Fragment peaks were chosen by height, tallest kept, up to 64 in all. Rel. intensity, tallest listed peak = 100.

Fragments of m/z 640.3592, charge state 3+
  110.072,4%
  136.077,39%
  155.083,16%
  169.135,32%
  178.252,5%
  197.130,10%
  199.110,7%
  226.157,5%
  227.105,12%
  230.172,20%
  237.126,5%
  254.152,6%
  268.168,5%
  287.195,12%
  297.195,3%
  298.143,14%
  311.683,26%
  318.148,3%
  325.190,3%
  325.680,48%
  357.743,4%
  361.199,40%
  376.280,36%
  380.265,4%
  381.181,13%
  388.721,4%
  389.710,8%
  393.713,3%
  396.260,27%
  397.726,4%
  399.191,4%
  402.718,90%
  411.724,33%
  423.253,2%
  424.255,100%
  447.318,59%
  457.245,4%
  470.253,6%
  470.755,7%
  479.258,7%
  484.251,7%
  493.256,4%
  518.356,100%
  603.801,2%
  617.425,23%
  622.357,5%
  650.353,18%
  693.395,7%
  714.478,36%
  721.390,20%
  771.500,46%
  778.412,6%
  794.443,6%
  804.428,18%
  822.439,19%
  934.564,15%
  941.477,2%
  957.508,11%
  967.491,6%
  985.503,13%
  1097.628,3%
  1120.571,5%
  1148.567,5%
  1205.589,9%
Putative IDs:
1. (+229.16)-GHPEATYYGPVAAK(+229.16): very strong, 99%
Mods: a TMT 6/10/11-plex tag on the N-terminus and a TMT 6/10/11-plex tag on K14
Formula: C83[13C]8H137N19[15N]2O24
Theoretical neutral mass: 1918.0354 Da
Bond coverage: 12 of 13
Specificity: one end was not made by the enzyme
Fragment annotation:
  518.356 y3
  424.255 b2
  402.718 b6-H2O^2
  447.318 y2
  325.680 b4^2
  771.500 y6
  361.199 b5^2
  136.077 immonium Y
  376.280 y1
  714.478 y5
  411.724 b6^2
  169.135 int PV-CO
  396.260 a2
  617.425 y4
  230.172 tag ion
  721.390 b5
  822.439 b6
  804.428 b6-H2O
  650.353 b4
  155.083 int GP
  934.564 y7
  298.143 int PEA
  985.503 b7
  287.195 b1
  227.105 int PE
  957.508 a7
  197.130 int PV
  1205.589 b9
  693.395 a5
  199.110 int PE-CO
  484.251 b7-H2O^2
  967.491 b7-H2O
  794.443 a6
  254.152 int GPV
  1148.567 b8
  268.168 int PVA
  622.357 a4
  1120.571 a8
  493.256 b7^2
  110.072 immonium H
  399.191 int PEAT
  357.743 y5^2
  325.190 int GPVA
  1097.628 y8
  318.148 int YGP

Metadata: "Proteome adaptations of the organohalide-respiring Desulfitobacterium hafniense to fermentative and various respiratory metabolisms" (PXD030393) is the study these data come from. Source organism: Desulfitobacterium hafniense DCB-2. Experimental condition: strain: DCB-2; material: cells; extract: OFF-Gel peptide fraction; fraction: 09. Peptides were generated by digestion with trypsin. Spectra were recorded on Orbitrap Fusion Lumos using HCD fragmentation.